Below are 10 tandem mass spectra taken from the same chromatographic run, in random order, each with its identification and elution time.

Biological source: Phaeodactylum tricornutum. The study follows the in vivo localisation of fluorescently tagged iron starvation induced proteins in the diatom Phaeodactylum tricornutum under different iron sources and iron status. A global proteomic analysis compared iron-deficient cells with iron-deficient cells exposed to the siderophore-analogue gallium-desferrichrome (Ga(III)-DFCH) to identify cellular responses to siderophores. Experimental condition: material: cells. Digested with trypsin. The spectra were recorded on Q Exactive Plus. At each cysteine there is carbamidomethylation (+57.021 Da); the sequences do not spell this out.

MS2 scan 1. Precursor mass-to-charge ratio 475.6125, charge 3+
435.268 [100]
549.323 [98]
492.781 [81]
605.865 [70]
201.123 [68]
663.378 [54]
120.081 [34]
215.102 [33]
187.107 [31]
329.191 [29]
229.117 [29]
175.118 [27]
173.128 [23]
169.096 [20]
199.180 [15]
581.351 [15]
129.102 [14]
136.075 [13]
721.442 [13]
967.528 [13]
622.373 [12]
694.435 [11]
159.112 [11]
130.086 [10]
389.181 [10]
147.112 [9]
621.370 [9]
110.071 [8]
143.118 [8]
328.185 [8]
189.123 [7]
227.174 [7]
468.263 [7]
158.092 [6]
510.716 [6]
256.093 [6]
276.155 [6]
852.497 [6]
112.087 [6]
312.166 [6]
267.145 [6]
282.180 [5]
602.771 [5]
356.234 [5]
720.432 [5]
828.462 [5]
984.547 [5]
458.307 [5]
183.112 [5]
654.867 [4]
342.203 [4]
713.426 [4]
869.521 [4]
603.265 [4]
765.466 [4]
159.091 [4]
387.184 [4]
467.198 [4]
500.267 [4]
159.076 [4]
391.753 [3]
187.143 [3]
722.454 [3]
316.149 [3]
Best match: VDILDSALLRPGR, almost certain
Annotation:
- imm R-NH3, 112.087
- y1-NH3, 158.092
- int SA, 159.076
- y1, 175.118
- a2, 187.107
- int IL-CO, 199.180
- int DI-CO, 201.123
- b2, 215.102
- int IL, 227.174
- int DI, 229.117
- y3-NH3, 312.166
- int LDS, 316.149
- b3, 328.185
- y3, 329.191
- int DIL, 342.203
- y6 2+, 356.234
- int LDSA, 387.184
- y7 2+, 391.753
- y8 2+, 435.268
- y4-NH3, 468.263
- y9 2+, 492.781
- y10 2+, 549.323
- y5-NH3, 581.351
- y11 2+, 605.865
- y12-NH3 2+, 654.867
- y12 2+, 663.378
- y6-NH3, 694.435
- y7-NH3, 765.466
- y8-NH3, 852.497
- y8, 869.521
- y9-NH3, 967.528
- y9, 984.547
Elution time: 54.3 minutes

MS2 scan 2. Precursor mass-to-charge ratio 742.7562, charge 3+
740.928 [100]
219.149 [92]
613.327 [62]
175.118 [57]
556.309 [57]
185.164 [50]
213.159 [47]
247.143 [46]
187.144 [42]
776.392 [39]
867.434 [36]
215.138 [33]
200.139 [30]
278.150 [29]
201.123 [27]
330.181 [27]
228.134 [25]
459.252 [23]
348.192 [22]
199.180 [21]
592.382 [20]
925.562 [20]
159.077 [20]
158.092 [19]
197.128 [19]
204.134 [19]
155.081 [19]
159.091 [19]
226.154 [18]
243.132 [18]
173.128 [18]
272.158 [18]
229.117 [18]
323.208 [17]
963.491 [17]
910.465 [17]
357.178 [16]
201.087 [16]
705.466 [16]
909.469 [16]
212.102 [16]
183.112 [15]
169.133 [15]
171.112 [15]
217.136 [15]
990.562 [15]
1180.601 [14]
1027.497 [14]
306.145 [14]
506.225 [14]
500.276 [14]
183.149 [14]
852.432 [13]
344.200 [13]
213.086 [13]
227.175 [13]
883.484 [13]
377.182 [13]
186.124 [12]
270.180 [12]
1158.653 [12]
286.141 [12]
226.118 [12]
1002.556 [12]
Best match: FVTLGIDPPKGVLLYGPPGTGK, almost certain
Annotation:
- y2-H2O, 186.124
- y2, 204.134
- a2, 219.149
- b2, 247.143
- int GVL, 270.180
- int TLG, 272.158
- int GID, 286.141
- int PPK, 323.208
- b3-H2O, 330.181
- b3, 348.192
- y5, 459.252
- y6, 556.309
- int PPKGVL, 592.382
- y7, 613.327
- y15 2+, 740.928
- y8, 776.392
- y18 2+, 883.484
- y20 2+, 990.562
- y10, 1002.556
- y12, 1158.653
Elution time: 63.7 minutes

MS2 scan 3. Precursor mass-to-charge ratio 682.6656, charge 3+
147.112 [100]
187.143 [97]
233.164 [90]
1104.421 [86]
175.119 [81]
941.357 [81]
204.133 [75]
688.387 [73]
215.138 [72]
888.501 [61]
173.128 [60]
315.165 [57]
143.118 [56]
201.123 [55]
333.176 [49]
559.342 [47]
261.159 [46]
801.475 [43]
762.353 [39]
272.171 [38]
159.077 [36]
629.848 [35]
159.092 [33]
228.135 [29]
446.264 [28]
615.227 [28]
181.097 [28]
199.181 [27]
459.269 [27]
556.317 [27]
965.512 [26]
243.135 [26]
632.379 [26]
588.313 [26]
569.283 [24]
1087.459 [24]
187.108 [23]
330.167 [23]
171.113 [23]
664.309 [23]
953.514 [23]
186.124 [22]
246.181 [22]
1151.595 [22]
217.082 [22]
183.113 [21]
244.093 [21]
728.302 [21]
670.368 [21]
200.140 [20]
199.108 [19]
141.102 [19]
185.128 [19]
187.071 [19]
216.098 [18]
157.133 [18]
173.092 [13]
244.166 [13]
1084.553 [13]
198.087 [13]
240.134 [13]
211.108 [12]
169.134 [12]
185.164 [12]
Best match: AGDM[Oxidation]SHISTGGGASLELLEGK, almost certain
Annotation:
- y1, 147.112
- y2-H2O, 186.124
- y2-NH3, 187.108
- y2, 204.133
- a3, 216.098
- b3, 244.093
- y3-H2O, 315.165
- int SLE, 330.167
- y3, 333.176
- y4, 446.264
- y5, 559.342
- b6, 615.227
- b7-CH4SO, 664.309
- y6-H2O, 670.368
- y6, 688.387
- b7, 728.302
- y7, 801.475
- y8, 888.501
- b12, 1087.459
Elution time: 43.6 minutes

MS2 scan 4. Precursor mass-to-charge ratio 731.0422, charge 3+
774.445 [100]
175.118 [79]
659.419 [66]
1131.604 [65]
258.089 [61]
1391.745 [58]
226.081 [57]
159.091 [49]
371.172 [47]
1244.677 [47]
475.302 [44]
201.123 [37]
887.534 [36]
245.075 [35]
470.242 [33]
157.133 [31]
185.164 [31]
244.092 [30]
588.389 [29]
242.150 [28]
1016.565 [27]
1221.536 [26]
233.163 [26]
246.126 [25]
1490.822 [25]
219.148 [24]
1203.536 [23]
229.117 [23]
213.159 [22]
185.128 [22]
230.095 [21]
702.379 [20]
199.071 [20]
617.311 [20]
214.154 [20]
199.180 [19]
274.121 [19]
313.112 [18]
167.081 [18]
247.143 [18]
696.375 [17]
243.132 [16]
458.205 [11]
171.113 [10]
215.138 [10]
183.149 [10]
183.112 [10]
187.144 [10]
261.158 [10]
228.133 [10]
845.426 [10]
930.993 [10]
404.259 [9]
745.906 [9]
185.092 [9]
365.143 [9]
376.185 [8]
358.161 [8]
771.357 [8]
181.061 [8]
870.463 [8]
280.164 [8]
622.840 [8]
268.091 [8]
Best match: ENSPCIVFIDEIDAIATKR, almost certain
Annotation:
- int AI-CO, 157.133
- int SP-H2O, 167.081
- y1, 175.118
- int SP, 185.092
- int AI, 185.128
- int IV-CO, 185.164
- int ID-CO, 201.123
- int IV, 213.159
- int EI-CO, 215.138
- int VF-CO, 219.148
- b2-H2O, 226.081
- int ID, 229.117
- int PC-CO, 230.095
- int FI-CO, 233.163
- int EI, 243.132
- b2, 244.092
- int DE, 245.075
- int CI-CO, 246.126
- int VF, 247.143
- int PC, 258.089
- int FI, 261.158
- int CI, 274.121
- b3-H2O, 313.112
- int IDE, 358.161
- int PCI, 371.172
- int FID, 376.185
- y3, 404.259
- int SPCI, 458.205
- int PCIV, 470.242
- y4, 475.302
- y5, 588.389
- int PCIVF, 617.311
- y11 2+, 622.840
- y6, 659.419
- y12 2+, 696.375
- y13 2+, 745.906
- y7, 774.445
- y8, 887.534
- y16 2+, 930.993
- y9, 1016.565
- y10, 1131.604
- y11, 1244.677
- y12, 1391.745
- y13, 1490.822
Elution time: 76.1 minutes

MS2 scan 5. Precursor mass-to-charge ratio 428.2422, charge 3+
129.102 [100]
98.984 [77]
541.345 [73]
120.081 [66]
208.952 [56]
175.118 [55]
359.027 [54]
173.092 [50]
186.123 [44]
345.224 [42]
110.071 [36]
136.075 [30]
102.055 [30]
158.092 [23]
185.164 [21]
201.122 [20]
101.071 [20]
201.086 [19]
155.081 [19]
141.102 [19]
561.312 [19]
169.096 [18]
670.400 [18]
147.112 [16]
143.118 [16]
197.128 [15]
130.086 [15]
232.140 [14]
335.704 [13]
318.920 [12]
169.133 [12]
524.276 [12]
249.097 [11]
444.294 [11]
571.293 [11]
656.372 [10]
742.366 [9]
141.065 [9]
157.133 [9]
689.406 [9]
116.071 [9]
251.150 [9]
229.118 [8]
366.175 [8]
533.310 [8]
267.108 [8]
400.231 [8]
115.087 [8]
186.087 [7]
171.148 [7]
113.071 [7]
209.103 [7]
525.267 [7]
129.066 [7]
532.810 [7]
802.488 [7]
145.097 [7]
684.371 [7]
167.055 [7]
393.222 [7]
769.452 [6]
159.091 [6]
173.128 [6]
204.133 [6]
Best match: AEQGKLDPVIGR, almost certain
Annotation:
- imm Q, 101.071
- imm E, 102.055
- y1-NH3, 158.092
- a2, 173.092
- y1, 175.118
- b2, 201.086
- y2, 232.140
- y3, 345.224
- y4, 444.294
- y10-H2O 2+, 532.810
- y10-NH3 2+, 533.310
- y5, 541.345
- y6, 656.372
- b7, 742.366
- y7, 769.452
Elution time: 23.5 minutes

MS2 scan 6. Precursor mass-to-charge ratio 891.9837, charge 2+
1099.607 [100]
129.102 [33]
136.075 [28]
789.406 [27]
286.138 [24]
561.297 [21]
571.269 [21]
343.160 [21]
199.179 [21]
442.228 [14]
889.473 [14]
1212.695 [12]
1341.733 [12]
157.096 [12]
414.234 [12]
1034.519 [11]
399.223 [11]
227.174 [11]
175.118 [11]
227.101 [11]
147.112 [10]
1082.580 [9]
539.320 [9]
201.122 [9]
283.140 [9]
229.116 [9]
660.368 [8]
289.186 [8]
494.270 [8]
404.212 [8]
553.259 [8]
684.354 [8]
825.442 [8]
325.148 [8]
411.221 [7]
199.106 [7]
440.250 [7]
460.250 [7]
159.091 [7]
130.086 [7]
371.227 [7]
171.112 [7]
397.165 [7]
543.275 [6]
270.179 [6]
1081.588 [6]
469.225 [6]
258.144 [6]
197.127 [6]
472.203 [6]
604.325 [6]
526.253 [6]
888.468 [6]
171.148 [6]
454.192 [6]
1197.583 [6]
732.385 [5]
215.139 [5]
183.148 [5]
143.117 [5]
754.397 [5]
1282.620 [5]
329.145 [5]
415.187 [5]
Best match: GDLGVEIPLTQVTNAQK, almost certain
Annotation:
- y1-H2O, 129.102
- y1-NH3, 130.086
- int LG-CO, 143.117
- y1, 147.112
- int GV, 157.096
- int LG, 171.112
- int LT-H2O, 197.127
- int VT, 201.122
- int LT, 215.139
- int DL, 229.116
- a3, 258.144
- int LGV, 270.179
- b3, 286.138
- b4-H2O, 325.148
- b4, 343.160
- int LGVE, 399.223
- a5, 414.234
- int PLTQ, 440.250
- b5, 442.228
- y4, 460.250
- int PLTQV, 539.320
- a6, 543.275
- b6-H2O, 553.259
- y5, 561.297
- b6, 571.269
- y6, 660.368
- b7, 684.354
- y8, 889.473
- y10-H2O, 1081.588
- y10-NH3, 1082.580
- y10, 1099.607
- y11, 1212.695
- y12, 1341.733
Elution time: 58.2 minutes

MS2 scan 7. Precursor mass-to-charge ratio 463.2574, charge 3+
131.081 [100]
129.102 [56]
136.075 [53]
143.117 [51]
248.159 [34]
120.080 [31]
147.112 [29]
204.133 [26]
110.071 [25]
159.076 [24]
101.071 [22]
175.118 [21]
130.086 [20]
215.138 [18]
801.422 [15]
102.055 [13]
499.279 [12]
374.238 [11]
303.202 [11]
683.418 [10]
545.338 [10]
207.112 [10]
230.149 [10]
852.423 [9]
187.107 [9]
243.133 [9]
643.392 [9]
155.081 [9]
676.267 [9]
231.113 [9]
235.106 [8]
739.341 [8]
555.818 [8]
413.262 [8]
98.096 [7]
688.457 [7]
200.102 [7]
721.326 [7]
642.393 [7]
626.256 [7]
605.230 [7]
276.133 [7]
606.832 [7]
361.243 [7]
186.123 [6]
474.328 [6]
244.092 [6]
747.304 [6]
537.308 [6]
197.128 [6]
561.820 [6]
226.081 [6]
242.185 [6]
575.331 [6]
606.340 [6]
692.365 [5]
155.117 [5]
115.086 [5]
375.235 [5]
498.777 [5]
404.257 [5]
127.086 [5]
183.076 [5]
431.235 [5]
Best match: SAQFEHTLLITK, almost certain
Annotation:
- imm Q, 101.071
- imm E, 102.055
- imm H, 110.071
- imm F, 120.080
- y1-H2O, 129.102
- y1-NH3, 130.086
- a2, 131.081
- y1, 147.112
- b2, 159.076
- y2-H2O, 230.149
- y2, 248.159
- y3, 361.243
- y7-H2O 2+, 404.257
- y7 2+, 413.262
- y4, 474.328
- y10-H2O 2+, 606.340
- y10-NH3 2+, 606.832
- y6, 688.457
Elution time: 35.6 minutes

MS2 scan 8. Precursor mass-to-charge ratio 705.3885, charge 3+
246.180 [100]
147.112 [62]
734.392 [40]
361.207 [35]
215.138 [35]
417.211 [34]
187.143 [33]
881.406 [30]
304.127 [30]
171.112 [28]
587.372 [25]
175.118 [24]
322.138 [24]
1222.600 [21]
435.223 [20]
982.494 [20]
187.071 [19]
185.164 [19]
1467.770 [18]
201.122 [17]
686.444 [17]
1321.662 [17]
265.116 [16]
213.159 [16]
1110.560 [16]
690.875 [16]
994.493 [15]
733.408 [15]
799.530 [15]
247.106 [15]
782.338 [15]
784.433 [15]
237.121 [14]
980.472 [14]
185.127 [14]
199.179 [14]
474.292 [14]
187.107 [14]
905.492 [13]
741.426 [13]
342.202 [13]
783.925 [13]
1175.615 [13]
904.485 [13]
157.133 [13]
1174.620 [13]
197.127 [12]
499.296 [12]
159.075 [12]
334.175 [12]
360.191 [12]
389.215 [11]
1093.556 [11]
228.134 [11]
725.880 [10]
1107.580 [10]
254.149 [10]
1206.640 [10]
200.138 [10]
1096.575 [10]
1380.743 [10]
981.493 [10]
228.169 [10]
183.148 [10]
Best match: LGYTLVSGGTDNHLVLIDVK, almost certain
Annotation:
- y1, 147.112
- b2, 171.112
- y2-H2O, 228.169
- y2, 246.180
- int GYT-H2O, 304.127
- int GYT, 322.138
- b3, 334.175
- int LID, 342.202
- y3, 361.207
- b4-H2O, 417.211
- b4, 435.223
- y4, 474.292
- y5, 587.372
- y6, 686.444
- y13 2+, 690.875
- y14-NH3 2+, 725.880
- y14 2+, 734.392
- y15 2+, 783.925
- y15 2+ 13C, 784.433
- y7, 799.530
- y13, 1380.743
- y14, 1467.770
Elution time: 59.2 minutes

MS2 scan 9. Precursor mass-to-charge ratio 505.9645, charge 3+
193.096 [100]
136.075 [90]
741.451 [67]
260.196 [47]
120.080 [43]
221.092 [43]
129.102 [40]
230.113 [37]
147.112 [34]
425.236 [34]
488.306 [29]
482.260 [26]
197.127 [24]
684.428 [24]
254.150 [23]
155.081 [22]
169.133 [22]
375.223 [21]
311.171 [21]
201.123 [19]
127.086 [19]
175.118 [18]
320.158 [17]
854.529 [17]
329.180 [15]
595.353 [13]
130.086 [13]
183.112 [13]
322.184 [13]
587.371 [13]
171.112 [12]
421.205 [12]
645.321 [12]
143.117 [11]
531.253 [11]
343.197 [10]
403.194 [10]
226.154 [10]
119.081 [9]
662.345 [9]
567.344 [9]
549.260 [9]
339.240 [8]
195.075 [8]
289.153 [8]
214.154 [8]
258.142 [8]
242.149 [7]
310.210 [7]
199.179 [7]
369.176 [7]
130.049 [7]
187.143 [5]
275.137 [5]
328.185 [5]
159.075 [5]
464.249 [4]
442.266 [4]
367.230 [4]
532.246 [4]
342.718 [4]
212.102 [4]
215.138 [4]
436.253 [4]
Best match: GYVTQIIGPVLDIK, almost certain
Annotation:
- int GP-CO, 127.086
- y1-H2O, 129.102
- y1-NH3, 130.086
- imm Y, 136.075
- int IG-CO, 143.117
- y1, 147.112
- int GP, 155.081
- int PV-CO, 169.133
- int IG, 171.112
- int VT-H2O, 183.112
- a2, 193.096
- int PV, 197.127
- int VT, 201.123
- int TQ-H2O, 212.102
- int QI-CO, 214.154
- b2, 221.092
- int TQ, 230.113
- int QI, 242.149
- int GPV, 254.150
- y2, 260.196
- int PVL, 310.210
- int VTQ-H2O, 311.171
- b3, 320.158
- int VLD, 328.185
- int VTQ, 329.180
- y6 2+, 342.718
- int TQI, 343.197
- int IGPV, 367.230
- y3, 375.223
- b4-H2O, 403.194
- b4, 421.205
- int PVLD, 425.236
- int VTQI, 442.266
- y4, 488.306
- b5-H2O, 531.253
- b5-NH3, 532.246
- b5, 549.260
- y5, 587.371
- b6-NH3, 645.321
- b6, 662.345
- y6, 684.428
- y7, 741.451
- y8, 854.529
Elution time: 69.0 minutes

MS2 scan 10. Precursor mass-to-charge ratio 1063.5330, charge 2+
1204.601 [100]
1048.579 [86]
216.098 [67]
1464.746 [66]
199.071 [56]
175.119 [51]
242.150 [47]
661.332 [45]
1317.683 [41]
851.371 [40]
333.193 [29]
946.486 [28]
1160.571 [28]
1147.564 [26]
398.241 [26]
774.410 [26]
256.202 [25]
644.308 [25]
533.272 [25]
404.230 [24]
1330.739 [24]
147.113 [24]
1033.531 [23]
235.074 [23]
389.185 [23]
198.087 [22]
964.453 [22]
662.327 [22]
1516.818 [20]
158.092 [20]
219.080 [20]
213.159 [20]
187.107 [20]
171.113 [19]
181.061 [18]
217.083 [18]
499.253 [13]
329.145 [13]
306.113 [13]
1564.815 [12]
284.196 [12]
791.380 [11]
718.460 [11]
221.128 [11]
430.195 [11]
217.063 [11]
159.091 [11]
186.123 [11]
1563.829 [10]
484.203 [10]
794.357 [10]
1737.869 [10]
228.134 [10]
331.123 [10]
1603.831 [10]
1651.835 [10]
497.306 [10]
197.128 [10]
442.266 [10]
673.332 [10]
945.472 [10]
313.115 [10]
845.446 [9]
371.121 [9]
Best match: GLAM[Oxidation]SSVFIGNSTAIQEAWK, almost certain
Annotation:
- y1, 147.113
- imm W, 159.091
- b2, 171.113
- int SV, 187.107
- int M[Oxidation]S-H2O, 217.063
- int AM[Oxidation], 219.080
- int M[Oxidation]S, 235.074
- b3, 242.150
- int AM[Oxidation]S, 306.113
- int QEA, 329.145
- y2, 333.193
- b4, 389.185
- y3, 404.230
- b6-CH4SO, 499.253
- y4, 533.272
- b7-H2O, 644.308
- y5, 661.332
- b7, 662.327
- y6, 774.410
- b8-H2O, 791.380
- y7, 845.446
- y9, 1033.531
- y10, 1147.564
- y11, 1204.601
- y12, 1317.683
- y13, 1464.746
- y14, 1563.829
- y16, 1737.869
Elution time: 62.5 minutes